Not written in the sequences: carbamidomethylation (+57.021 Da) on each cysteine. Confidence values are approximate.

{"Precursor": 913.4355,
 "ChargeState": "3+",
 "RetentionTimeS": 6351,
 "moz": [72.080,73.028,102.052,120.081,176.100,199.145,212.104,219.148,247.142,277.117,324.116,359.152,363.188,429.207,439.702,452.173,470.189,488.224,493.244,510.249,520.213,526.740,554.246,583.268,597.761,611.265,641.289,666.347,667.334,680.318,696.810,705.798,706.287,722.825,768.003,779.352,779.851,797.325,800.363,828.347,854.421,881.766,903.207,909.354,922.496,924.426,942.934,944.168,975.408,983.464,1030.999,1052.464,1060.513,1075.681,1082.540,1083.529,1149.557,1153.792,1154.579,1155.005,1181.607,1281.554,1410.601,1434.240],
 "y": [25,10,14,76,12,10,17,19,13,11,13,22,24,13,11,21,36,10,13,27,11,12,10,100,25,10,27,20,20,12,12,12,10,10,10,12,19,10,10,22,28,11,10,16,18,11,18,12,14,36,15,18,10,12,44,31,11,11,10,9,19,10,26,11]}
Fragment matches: none
Suggested sequence: none found

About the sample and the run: Source species: Morus alba. Sample conditions: material: suspension culture cells; extract: total protein, phenol extraction, tryptic digest. The peptides come from proteins digested with trypsin. Run on 6550 iFunnel Q-TOF LC/MS, fragmented with CID.